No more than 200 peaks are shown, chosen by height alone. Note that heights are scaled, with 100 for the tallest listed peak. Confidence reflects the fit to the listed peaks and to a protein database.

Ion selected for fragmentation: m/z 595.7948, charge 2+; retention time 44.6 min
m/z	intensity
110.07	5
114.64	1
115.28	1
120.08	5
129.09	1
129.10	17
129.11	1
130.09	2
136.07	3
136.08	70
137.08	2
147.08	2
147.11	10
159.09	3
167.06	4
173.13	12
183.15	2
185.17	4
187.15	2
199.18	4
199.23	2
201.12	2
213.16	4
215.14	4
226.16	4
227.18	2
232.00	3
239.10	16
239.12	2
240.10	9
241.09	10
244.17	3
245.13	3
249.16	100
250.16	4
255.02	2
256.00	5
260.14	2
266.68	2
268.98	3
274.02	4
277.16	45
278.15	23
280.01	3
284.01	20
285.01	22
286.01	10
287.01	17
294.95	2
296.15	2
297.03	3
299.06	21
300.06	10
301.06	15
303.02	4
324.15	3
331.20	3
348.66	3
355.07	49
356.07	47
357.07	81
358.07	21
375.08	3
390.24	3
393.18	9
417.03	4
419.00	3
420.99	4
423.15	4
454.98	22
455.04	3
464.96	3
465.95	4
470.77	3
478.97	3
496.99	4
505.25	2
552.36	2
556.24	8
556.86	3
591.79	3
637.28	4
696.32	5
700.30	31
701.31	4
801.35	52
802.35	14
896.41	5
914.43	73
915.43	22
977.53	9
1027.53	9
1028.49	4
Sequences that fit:
* YLLTGSYDMK - very high
Modified residues: none
Monoisotopic mass: 1189.5689 Da
Precursor error: +5.1 ppm
Bond coverage: 7 of 9
Protein: WD repeat-containing protein 47 (WDR47, O94967)
Protein's organism: Homo sapiens
Measured neutral mass: 1189.575 Da
Fragment assignments: 129.10 y1-H2O, 130.09 y1-NH3, 136.08 imm(Y), 137.08 imm(Y)+i, 147.11 y1, 187.15 LT-CO internal, 199.18 LL-CO internal, 215.14 LT internal, 227.18 LL internal, 249.16 a2, 250.16 a2+i, 260.14 y2-H2O, 277.16 b2, 278.15 y2, 390.24 b3, 393.18 y3, 423.15 GSYD internal, 505.25 y9-H2O²⁺, 556.24 y4, 700.30 y6, 801.35 y7, 802.35 y7+i, 914.43 y8, 915.43 y8+i

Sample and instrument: The sample was prepared from Homo sapiens. Dissociation method: HCD.